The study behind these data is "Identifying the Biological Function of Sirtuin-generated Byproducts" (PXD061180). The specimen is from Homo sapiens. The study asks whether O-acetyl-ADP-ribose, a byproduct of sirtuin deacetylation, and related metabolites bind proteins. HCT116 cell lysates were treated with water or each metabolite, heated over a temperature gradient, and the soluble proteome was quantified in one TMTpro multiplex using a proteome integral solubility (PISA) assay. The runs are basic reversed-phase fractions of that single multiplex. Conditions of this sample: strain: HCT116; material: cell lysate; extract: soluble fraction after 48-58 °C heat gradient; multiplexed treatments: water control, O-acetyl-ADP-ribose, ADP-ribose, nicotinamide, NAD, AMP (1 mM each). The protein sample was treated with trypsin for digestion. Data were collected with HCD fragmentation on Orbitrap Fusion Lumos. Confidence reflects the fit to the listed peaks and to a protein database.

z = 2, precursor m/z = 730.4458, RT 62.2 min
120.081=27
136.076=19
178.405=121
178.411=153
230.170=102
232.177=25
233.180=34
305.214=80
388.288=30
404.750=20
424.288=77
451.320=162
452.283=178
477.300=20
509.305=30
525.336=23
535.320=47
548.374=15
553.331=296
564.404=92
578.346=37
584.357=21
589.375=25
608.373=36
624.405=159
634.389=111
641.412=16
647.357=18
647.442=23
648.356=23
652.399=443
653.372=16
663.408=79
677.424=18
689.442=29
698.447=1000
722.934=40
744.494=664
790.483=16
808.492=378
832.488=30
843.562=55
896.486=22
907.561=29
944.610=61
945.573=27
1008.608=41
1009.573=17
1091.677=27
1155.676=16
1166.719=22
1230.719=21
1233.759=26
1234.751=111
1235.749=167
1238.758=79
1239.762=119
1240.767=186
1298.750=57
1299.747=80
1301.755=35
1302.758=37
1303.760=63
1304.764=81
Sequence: (tmtpro)-FTVPM(ox)LK(tmtpro) - 99%
Theoretical neutral mass: 1458.8766 Da
Share of listed intensity explained: 67%
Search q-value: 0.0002
Protein's organism: Homo sapiens
Assigned peaks:
120.081=27 immonium F
136.076=19 ?
178.405=121 ?
178.411=153 ?
230.170=102 ?
232.177=25 ?
233.180=34 ?
305.214=80 intact tag
388.288=30 ?
404.750=20 y4(2+)
424.288=77 a1
451.320=162 y1
452.283=178 b1
477.300=20 ?
509.305=30 ?
525.336=23 a2
535.320=47 b2-18
548.374=15 ?
553.331=296 b2
564.404=92 y2
578.346=37 ?
584.357=21 ?
589.375=25 ?
608.373=36 ?
624.405=159 a3
634.389=111 b3-18
641.412=16 ?
647.357=18 ?
647.442=23 y3-64
648.356=23 ?
652.399=443 b3
653.372=16 ?
663.408=79 ?
677.424=18 ?
689.442=29 ?
698.447=1000 prec-64(2+)
722.934=40 ?
744.494=664 y4-64
790.483=16 y4-18
808.492=378 y4
832.488=30 b5-64
843.562=55 y5-64
896.486=22 b5
907.561=29 y5
944.610=61 y6-64
945.573=27 b6-64
1008.608=41 y6
1009.573=17 b6
1091.677=27 ?
1155.676=16 ?
1166.719=22 ?
1230.719=21 ?
1233.759=26 ?
1234.751=111 ?
1235.749=167 ?
1238.758=79 ?
1239.762=119 ?
1240.767=186 ?
1298.750=57 ?
1299.747=80 ?
1301.755=35 ?
1302.758=37 ?
1303.760=63 ?
1304.764=81 ?